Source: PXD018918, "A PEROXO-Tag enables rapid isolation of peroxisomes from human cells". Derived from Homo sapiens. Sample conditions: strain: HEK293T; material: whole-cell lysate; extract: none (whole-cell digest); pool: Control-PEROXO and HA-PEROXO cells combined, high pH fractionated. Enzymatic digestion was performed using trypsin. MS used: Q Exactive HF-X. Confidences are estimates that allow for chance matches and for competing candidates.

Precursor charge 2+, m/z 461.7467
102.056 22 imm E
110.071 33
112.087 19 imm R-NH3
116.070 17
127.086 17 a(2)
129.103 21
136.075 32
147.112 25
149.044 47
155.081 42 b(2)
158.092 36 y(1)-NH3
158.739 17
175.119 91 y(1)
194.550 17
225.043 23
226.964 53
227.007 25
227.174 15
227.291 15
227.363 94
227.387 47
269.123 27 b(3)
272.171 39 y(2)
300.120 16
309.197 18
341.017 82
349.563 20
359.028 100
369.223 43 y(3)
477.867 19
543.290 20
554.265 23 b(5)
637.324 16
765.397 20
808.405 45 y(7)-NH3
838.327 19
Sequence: PGNERPPR
Posterior probability: 98%
Modified residues: none
Intensity explained: 33%
Cleavages seen: 5 of 7
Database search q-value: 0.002
Source protein: Small ribosomal subunit protein mS35 (MRPS35, P82673)
Taxon: Homo sapiens
Precursor neutral mass: 921.479 Da